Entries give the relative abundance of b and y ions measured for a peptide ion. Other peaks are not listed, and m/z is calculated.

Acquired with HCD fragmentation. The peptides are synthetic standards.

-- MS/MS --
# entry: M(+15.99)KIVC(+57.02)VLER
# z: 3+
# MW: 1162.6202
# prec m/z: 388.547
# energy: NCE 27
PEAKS
175.1190 : 23 (y1)
209.1264 : 7 (y3++)
258.6606 : 1 (y4++)
276.1376 : 7 (b2)
304.1616 : 34 (y2)
324.6640 : 9 (b5++)
338.6760 : 3 (y5++)
389.2217 : 25 (b3)
417.2456 : 100 (y3)
488.2901 : 15 (b4)
508.7997 : 1 (y8++)
516.3140 : 46 (y4)
648.3207 : 16 (b5)
676.3447 : 12 (y5)
747.3892 : 5 (b6)
775.4131 : 2 (y6)

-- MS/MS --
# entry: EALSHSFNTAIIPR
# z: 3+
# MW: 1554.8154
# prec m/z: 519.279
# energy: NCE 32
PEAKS
175.1190 : 15 (y1)
201.0870 : 8 (b2)
272.1717 : 39 (y2)
385.2558 : 42 (y3)
498.3398 : 100 (y4)
569.3770 : 33 (y5)
625.2940 : 2 (b6)
670.4246 : 9 (y6)
678.3751 : 6 (y12++)
772.3624 : 3 (b7)
784.4676 : 5 (y7)
886.4053 : 4 (b8)
987.4531 : 3 (b9)
1018.5680 : 3 (y9)

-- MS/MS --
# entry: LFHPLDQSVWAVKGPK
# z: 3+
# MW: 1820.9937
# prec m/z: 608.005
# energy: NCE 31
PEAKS
147.1128 : 6 (y1)
244.1656 : 5 (y2)
261.1598 : 5 (b2)
300.1974 : 2 (y6++)
301.1870 : 21 (y3)
362.1949 : 2 (b6++)
393.2371 : 25 (y7++)
398.2187 : 41 (b3)
426.2242 : 10 (b7++)
429.2820 : 13 (y4)
442.7713 : 4 (y8++)
469.7402 : 8 (b8++)
486.2873 : 1 (y9++)
495.2714 : 1 (b4)
528.3504 : 18 (y5)
550.3166 : 2 (y10++)
599.3875 : 46 (y6)
607.8300 : 23 (y11++)
612.3140 : 1 (b10++)
664.3721 : 2 (y12++)
712.8984 : 68 (y13++)
723.3824 : 12 (b6)
781.4279 : 13 (y14++)
785.4669 : 100 (y7)
851.4410 : 13 (b7)
854.9621 : 2 (y15++)
884.5353 : 9 (y8)
938.4730 : 25 (b8)
971.5673 : 9 (y9)
1037.5415 : 10 (b9)
1214.6528 : 5 (y11)
1327.7368 : 1 (y12)

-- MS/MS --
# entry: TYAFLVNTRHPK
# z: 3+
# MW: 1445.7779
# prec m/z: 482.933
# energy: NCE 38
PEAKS
147.1128 : 29 (y1)
191.1159 : 76 (y3++)
244.1656 : 100 (y2)
265.1183 : 45 (b2)
336.1554 : 9 (b3)
376.7117 : 6 (y6++)
381.2245 : 13 (y3)
426.2459 : 22 (y7++)
482.7880 : 34 (y8++)
537.3256 : 8 (y4)
556.3222 : 30 (y9++)
591.8408 : 46 (y10++)
638.3733 : 17 (y5)
673.3724 : 3 (y11++)
752.4162 : 70 (y6)
851.4846 : 65 (y7)
964.5687 : 31 (y8)
1111.6371 : 4 (y9)
1182.6742 : 1 (y10)

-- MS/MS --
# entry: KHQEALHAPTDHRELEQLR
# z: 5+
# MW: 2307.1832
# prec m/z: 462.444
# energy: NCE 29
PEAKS
133.5842 : 1 (b2++)
144.6051 : 1 (y2++)
175.1190 : 13 (y1)
197.6135 : 1 (b3++)
208.6344 : 1 (y3++)
262.1348 : 2 (b4++)
266.1612 : 5 (b2)
273.1557 : 1 (y4++)
282.1523 : 7 (b7+++)
288.2030 : 17 (y2)
297.6534 : 4 (b5++)
305.8314 : 2 (b8+++)
354.1954 : 3 (b6++)
360.8685 : 21 (y8+++)
410.2072 : 3 (b11+++)
416.2616 : 21 (y3)
422.7249 : 22 (b7++)
432.8933 : 1 (y10+++)
458.2434 : 17 (b8++)
465.2443 : 37 (y11+++)
472.2696 : 10 (y7++)
488.9233 : 10 (y12+++)
506.7698 : 1 (b9++)
523.2623 : 4 (b4)
534.6096 : 20 (y13+++)
540.7991 : 100 (y8++)
545.3042 : 5 (y4)
550.9413 : 1 (b14+++)
557.2936 : 2 (b10++)
572.3043 : 3 (y14+++)
588.6360 : 1 (b15+++)
594.2994 : 5 (b5)
595.9833 : 4 (y15+++)
598.3126 : 11 (y9++)
614.8071 : 4 (b11++)
631.6503 : 5 (b16+++)
638.9976 : 3 (y16+++)
648.8364 : 13 (y10++)
658.3882 : 1 (y5)
674.3364 : 1 (b17+++)
697.3628 : 56 (y11++)
707.3835 : 5 (b6)
732.8813 : 13 (y12++)
801.4108 : 1 (y13++)
844.4424 : 1 (b7)
915.4796 : 1 (b8)

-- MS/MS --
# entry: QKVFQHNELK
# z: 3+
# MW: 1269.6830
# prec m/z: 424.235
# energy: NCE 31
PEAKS
147.1128 : 100 (y1)
260.1969 : 77 (y2)
320.6743 : 35 (y5++)
384.7036 : 8 (y6++)
384.7112 : 8 (b6++)
389.2395 : 7 (y3)
458.2378 : 48 (y7++)
503.2824 : 68 (y4)
507.7720 : 30 (y8++)
562.7960 : 6 (b9++)
640.3413 : 88 (y5)
768.3999 : 13 (y6)
768.4152 : 13 (b6)
915.4683 : 7 (y7)

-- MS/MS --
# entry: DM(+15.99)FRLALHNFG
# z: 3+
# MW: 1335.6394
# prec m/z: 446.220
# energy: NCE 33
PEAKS
223.1077 : 100 (y2)
263.0696 : 51 (b2)
283.6232 : 39 (b4++)
337.1506 : 19 (y3)
340.1653 : 6 (b5++)
375.6838 : 5 (b6++)
464.2616 : 23 (y8++)
474.2096 : 41 (y4)
500.7553 : 62 (b8++)
537.7958 : 98 (y9++)
557.7767 : 46 (b9++)
566.2391 : 38 (b4)
587.2936 : 24 (y5)
611.3135 : 8 (y10++)
658.3307 : 16 (y6)
679.3232 : 14 (b5)
750.3604 : 18 (b6)
863.4444 : 80 (b7)

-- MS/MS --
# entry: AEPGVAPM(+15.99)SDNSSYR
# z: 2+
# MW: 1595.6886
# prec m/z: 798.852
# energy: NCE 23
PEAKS
175.1190 : 1 (y1)
201.0870 : 1 (b2)
298.1397 : 1 (b3)
338.1823 : 1 (y2)
355.1612 : 1 (b4)
425.2143 : 1 (y3)
454.2296 : 5 (b5)
512.2463 : 1 (y4)
525.2667 : 8 (b6)
536.7219 : 2 (y9++)
572.2404 : 2 (y10++)
621.7746 : 1 (y11++)
622.3195 : 1 (b7)
626.2892 : 1 (y5)
650.2853 : 1 (y12++)
698.8117 : 100 (y13++)
741.3162 : 1 (y6)
763.3330 : 1 (y14++)
769.3549 : 1 (b8)
828.3483 : 1 (y7)
856.3869 : 1 (b9)
971.4139 : 1 (b10)
975.3836 : 1 (y8)
1072.4364 : 12 (y9)
1143.4735 : 7 (y10)
1242.5419 : 1 (y11)
1299.5634 : 1 (y12)
1396.6162 : 1 (y13)
1422.5842 : 1 (b14)

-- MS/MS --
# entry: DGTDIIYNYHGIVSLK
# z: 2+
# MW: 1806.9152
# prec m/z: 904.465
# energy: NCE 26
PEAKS
147.1128 : 7 (y1)
260.1969 : 8 (y2)
274.1034 : 4 (b3)
347.2289 : 21 (y3)
389.1303 : 33 (b4)
446.2973 : 13 (y4)
502.2144 : 44 (b5)
615.2985 : 19 (b6)
616.4028 : 25 (y6)
653.8613 : 12 (y11++)
710.4034 : 14 (y12++)
753.4617 : 19 (y7)
767.9169 : 10 (y13++)
778.3618 : 6 (b7)
818.4407 : 4 (y14++)
846.9514 : 23 (y15++)
916.5251 : 18 (y8)
1030.5680 : 38 (y9)
1055.4680 : 6 (b9)
1192.5270 : 8 (b10)
1193.6313 : 100 (y10)
1249.5483 : 6 (b11)
1306.7155 : 67 (y11)
1362.6324 : 8 (b12)
1419.7994 : 9 (y12)
1461.7009 : 14 (b13)
1548.7329 : 5 (b14)